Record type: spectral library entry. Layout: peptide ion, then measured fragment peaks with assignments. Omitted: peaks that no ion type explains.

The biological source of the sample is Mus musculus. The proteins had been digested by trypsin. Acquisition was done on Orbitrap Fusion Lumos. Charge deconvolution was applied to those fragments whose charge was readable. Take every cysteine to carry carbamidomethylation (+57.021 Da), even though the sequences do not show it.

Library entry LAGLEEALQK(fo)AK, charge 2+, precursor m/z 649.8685
#1 129.102|146 (y1-H2O)
#2 143.118|116 (int. GL-CO)
#3 147.112|80 (y1)
#4 157.133|248 (a2)
#5 171.112|98 (int. GL)
#6 185.128|297 (b2)
#7 215.138|47 (int. LE-CO)
#8 218.150|61 (y2)
#9 242.150|492 (b3)
#10 243.133|53 (int. LE)
#11 300.156|84 (int. GLE)
#12 371.192|50 (int. AGLE)
#13 374.240|180 (y3)
#14 484.278|58 (b5)
#15 485.270|91 (y4-NH3)
#16 502.299|181 (y4)
#17 613.318|54 (b6)
#18 615.382|216 (y5)
#19 686.419|376 (y6)
#20 798.428|45 (y7-NH3)
#21 815.463|540 (y7)
#22 926.489|99 (y8-H2O)
#23 944.505|999 (y8)
#24 1057.596|79 (y9)
#25 1114.606|732 (y10)
#26 1185.645|212 (y11)
Conf.: 0.90